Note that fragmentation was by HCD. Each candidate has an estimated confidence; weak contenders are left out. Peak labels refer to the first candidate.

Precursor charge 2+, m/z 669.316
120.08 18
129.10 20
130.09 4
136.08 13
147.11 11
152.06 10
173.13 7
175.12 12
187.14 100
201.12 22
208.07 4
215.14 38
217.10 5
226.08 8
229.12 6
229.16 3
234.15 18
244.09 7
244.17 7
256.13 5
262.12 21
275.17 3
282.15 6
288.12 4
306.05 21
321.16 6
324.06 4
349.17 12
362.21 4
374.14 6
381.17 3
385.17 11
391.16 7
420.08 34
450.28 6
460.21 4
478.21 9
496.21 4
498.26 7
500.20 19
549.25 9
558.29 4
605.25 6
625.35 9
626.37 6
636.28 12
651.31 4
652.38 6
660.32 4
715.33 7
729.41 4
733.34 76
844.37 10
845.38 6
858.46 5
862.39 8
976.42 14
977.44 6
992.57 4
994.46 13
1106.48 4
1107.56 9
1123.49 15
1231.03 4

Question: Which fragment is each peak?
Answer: a2 187.14, y7 733.34, b2 215.14, int FN 262.12, y1-H2O 129.10, int PSAED 500.20, Imm-F 120.08, y2 234.15, y10 1123.49, y9 976.42, y6 636.28, y3 349.17, y1 147.11, int EPSA 385.17, y8-H2O 844.37, y4 478.21, y5 549.25, int NE-H2O 226.08, y8 862.39, int NE 244.09, int FNE 391.16, y7-H2O 715.33, int PSA 256.13, y4-H2O 460.21, int SAE 288.12, b3 362.21, y1-NH3 130.09

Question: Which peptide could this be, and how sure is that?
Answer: TLFNEPSAEDSK
Certainty: secure, 99%